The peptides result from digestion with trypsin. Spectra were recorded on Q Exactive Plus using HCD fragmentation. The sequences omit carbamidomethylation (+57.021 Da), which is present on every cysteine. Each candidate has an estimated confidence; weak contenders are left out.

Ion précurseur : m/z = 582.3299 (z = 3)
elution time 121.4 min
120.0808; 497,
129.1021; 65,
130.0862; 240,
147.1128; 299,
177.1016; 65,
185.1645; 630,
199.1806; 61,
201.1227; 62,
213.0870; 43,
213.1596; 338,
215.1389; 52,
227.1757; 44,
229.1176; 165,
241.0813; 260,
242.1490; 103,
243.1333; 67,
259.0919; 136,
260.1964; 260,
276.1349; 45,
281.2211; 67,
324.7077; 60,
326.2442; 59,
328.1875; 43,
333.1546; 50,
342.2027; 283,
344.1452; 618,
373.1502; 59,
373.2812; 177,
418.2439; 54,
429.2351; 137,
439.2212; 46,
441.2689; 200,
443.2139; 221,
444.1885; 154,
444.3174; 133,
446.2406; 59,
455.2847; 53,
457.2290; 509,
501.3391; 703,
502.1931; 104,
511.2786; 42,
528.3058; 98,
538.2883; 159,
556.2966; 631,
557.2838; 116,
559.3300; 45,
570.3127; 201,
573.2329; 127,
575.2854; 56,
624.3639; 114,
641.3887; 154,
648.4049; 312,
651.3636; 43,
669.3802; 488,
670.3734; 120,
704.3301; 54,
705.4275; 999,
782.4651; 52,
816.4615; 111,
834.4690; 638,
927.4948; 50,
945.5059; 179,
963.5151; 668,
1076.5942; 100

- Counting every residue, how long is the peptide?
  It has 16 residues.

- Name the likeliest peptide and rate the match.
  1) IVLDDLIEEGFGALIK - very strong, 99%

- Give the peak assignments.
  [(147.1128, "y1"), (260.1964, "y2"), (373.2812, "y3"), (444.3174, "y4"), (501.3391, "y5"), (648.4049, "y6"), (324.7077, "y6++"), (705.4275, "y7"), (834.4690, "y8"), (963.5151, "y9"), (1076.5942, "y10"), (213.1596, "b2"), (326.2442, "b3"), (441.2689, "b4"), (556.2966, "b5"), (669.3802, "b6"), (782.4651, "b7"), (129.1021, "y1-H2O"), (130.0862, "y1-NH3"), (945.5059, "y9-H2O"), (538.2883, "b5-H2O"), (651.3636, "b6-H2O"), (185.1645, "a2"), (528.3058, "a5"), (641.3887, "a6"), (199.1806, "internal-LI-CO"), (201.1227, "internal-LD-CO"), (215.1389, "internal-IE-CO"), (227.1757, "internal-LI"), (229.1176, "internal-LD"), (241.0813, "internal-EE-H2O"), (242.1490, "internal-GAL"), (243.1333, "internal-IE"), (259.0919, "internal-EE"), (276.1349, "internal-FGA"), (328.1875, "internal-VLD"), (333.1546, "internal-GFGA"), (342.2027, "internal-DLI"), (344.1452, "internal-LDD"), (443.2139, "internal-VLDD"), (457.2290, "internal-LDDL"), (120.0808, "immonium F")]

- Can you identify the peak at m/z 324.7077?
  That peak, m/z 324.7077, is y6++: the last 6 residues (FGALIK), charge 2+.

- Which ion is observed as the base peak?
  m/z: 705.4275 | Ion: y7 | Description: the last 7 residues (GFGALIK), charge 1+

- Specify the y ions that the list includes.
  y1, y2, y3, y4, y5, y6, y7, y8, y9 and y10.

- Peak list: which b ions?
  b2, b3, b4, b5, b6 and b7.